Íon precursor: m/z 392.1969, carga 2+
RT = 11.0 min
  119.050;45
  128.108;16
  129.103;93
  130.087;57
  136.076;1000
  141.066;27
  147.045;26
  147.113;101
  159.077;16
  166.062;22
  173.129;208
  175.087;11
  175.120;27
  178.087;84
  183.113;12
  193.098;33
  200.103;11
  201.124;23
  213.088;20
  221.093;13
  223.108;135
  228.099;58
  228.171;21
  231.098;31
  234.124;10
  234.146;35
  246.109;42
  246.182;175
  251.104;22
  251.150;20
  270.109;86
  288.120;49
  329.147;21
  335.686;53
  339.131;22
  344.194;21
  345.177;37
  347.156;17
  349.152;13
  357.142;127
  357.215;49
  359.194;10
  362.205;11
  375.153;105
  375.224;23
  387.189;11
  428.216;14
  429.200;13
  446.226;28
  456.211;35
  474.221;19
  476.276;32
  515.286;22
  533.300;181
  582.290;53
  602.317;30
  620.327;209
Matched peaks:
129.10  y1-H2O+
130.09  y1-NH3+
136.08  imm Y
141.07  int(GT-H2O)
147.11  y1+
159.08  int(GT)
213.09  int(TE-H2O)
223.11  a2+
228.10  int(SGT-H2O)
228.17  y2-H2O+
231.10  int(TE)
246.11  int(SGT)
246.18  y2+
251.10  b2+
270.11  int(GTE-H2O)
288.12  int(GTE)
357.22  y3-H2O+
375.15  int(SGTE)
375.22  y3+
387.19  int(GTEV)
476.28  y4+
515.29  y5-H2O+
533.30  y5+
602.32  y6-H2O+
620.33  y6+
Call: YSGTEVK [99%]
Modified residues: none; Bonds covered: 6 of 6; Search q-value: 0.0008; Source protein: Co-chaperonin GroES (groES, Q2RL14)

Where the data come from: The biological material was derived from Moorella thermoacetica ATCC 39073. Sample details: strain: ATCC 39073. Protein digestion was performed with trypsin. Fragmentation: HCD; instrument: Orbitrap Fusion Lumos.